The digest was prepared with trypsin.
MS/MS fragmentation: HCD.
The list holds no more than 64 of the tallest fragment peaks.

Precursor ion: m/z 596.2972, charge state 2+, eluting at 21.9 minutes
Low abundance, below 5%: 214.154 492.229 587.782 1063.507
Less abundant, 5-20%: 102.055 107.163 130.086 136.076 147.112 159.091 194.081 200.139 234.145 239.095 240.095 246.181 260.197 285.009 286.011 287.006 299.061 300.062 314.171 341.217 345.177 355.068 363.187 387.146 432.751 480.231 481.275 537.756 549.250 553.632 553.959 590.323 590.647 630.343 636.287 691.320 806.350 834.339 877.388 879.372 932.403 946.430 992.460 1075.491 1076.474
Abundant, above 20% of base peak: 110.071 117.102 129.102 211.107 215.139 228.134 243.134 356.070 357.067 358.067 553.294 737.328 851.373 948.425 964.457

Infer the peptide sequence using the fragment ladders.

Precursor m/z 596.2972, charge 2+, neutral mass 1190.580 Da.

Here is the y series, read from the C-terminus and starting from water plus a proton (19.018):
y1 147.112: +128.094 = K
y2 234.145: +87.033 = S
y3 363.187: +129.042 = E
y4 492.229: +129.042 = E
y5 549.250: +57.021 = G
y6 636.287: +87.037 = S
y7 737.328: +101.041 = T
y8 851.373: +114.045 = N
y9 964.457: +113.084 = L/I
Remainder from the last y ion to MH+: 227.13 = a mass that would fit A + R, or L/I + N, or Q + V

With a proton (1.007) as the starting point, the b ladder from the N-terminus reads:
b2 228.134: +227.127 = a mass that would fit A + R, or L/I + N, or Q + V
b3 341.217: +113.083 = L/I

So far the sequence reads <227.127>LNTSGEESK, with masses in place of the unread parts. I and L are not distinguished.

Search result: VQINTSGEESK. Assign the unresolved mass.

VQ weighs 227.127, for the gap of 227.127.
Total: 1190.578 Da calculated, 1190.580 Da from the precursor.

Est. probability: 99%
Identified fragments: imm E (102.06), y(1)-H2O (129.10), y(1)-NH3 (130.09), y(1) (147.11), a(2) (200.14), b(2)-NH3 (211.11), b(2) (228.13), y(2) (234.15), b(3) (341.22), y(3)-H2O (345.18), y(3) (363.19), y(4) (492.23), y(10)-H2O(2+) (537.76), y(5) (549.25), parent-NH3(2+) (587.78), y(6) (636.29), y(7) (737.33), y(8)-NH3 (834.34), y(8) (851.37), y(9) (964.46), y(10)-NH3 (1075.49)